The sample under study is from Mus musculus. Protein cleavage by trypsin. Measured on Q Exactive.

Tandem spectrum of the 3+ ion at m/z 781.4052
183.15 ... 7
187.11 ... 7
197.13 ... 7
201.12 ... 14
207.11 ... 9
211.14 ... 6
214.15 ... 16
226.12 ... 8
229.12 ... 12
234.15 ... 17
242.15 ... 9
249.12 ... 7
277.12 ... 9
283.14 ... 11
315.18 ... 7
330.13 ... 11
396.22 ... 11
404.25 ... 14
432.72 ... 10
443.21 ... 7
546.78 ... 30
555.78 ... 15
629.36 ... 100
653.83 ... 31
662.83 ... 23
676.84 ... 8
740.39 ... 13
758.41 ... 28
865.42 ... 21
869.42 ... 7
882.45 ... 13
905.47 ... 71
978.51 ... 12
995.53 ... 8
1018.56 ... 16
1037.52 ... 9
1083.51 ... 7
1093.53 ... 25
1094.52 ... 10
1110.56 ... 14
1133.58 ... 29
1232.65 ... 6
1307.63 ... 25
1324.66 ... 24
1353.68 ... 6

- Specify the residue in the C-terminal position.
  Lysine (K).

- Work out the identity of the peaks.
  629.36 [y6], 905.47 [y8], 653.83 [b11-H2O 2+], 546.78 [b9-H2O 2+], 1133.58 [y10], 758.41 [y7], 1093.53 [b9-NH3], 1307.63 [b11-NH3], 1324.66 [b11], 662.83 [b11 2+], 865.42 [b7-NH3], 234.15 [y2], 214.15 [a2], 1018.56 [y9], 555.78 [b9 2+], 201.12 [internal-IS], 404.25 [y4], 1110.56 [b9], 740.39 [y7-H2O], 882.45 [b7], 229.12 [internal-ID], 978.51 [b8-NH3], 283.14 [internal-PQG], 330.13 [internal-DVD], 396.22 [internal-PQGI], 432.72 [b7-H2O 2+], 242.15 [b2], 277.12 [internal-FE], 226.12 [internal-PQ], 995.53 [b8], 249.12 [internal-FE-CO], 315.18 [y6 2+], 443.21 [internal-IDVD], 1232.65 [y11]

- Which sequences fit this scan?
  1) QLVQHFEIDVDIFEPQGISK | 99%

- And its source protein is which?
  Inter-alpha-trypsin inhibitor heavy chain H1 (Itih1, Q61702), residues 182 to 201.

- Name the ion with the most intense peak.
  The signal at m/z 629.36 corresponds to y6, namely the last 6 residues (PQGISK), charge 1+.